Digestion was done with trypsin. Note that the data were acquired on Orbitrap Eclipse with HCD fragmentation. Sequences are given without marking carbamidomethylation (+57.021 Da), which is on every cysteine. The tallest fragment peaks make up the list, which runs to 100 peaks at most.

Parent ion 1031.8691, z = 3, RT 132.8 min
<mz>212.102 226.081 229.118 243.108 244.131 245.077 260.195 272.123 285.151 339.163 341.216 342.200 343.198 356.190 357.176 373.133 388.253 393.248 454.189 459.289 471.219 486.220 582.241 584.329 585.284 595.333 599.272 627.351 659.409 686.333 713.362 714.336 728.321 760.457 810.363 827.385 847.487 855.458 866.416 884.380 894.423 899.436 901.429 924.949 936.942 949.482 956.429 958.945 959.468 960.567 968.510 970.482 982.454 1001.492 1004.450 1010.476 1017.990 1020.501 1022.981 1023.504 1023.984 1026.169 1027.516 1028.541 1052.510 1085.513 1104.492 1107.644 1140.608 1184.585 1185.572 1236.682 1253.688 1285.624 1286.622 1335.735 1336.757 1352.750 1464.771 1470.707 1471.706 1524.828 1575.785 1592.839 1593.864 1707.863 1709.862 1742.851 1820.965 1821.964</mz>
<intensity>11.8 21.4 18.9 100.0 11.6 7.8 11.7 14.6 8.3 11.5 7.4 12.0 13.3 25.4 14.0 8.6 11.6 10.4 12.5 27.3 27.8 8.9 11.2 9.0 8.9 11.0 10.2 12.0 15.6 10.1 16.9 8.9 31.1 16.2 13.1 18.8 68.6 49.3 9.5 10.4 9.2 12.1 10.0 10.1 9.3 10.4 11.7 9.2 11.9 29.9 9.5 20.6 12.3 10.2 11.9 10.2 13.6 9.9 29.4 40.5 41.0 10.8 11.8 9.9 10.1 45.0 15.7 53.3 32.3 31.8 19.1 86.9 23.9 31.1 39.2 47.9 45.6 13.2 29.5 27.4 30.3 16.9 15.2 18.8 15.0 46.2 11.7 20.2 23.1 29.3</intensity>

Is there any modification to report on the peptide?
Affirmative: deamidation on N1.

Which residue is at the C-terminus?
Lysine, written K.

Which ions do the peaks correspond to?
y3 +FVK 393.25
y7 855.46
y8 +D 970.48
y9 +D 1085.51
y10 +V 1184.59
y11 +T 1285.62
y13 +GQ 1470.71
b2 +N(+0.98)I 229.12
b3 +I 342.20
b5 +LE 584.33
b6 +E 713.36
b9 +GKE 1027.52
b10 +I 1140.61
b11 +L 1253.69
b11²⁺ 627.35
b12 +V 1352.75
b14 +GD 1524.83
b11-NH3 1236.68
b12-NH3 1335.74
internal-VGD 272.12
y11 13C 1286.62
y13 13C 1471.71

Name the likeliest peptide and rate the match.
N(+0.98)IILEEGKEILVGDVGQTVDDPYTTFVK
Certainty: confident, 98%

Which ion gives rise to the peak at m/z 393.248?
m/z 393.248 represents y3, namely the last 3 residues (FVK), charge 1+.

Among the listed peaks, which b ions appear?
b2, b3, b5, b6, b9, b10, b11, b12 and b14.

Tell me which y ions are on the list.
y3, y7, y8, y9, y10, y11 and y13.

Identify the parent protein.
Cofilin 1, non-muscle (Cfl1, A0A8C2MXJ7), residues 47 to 74.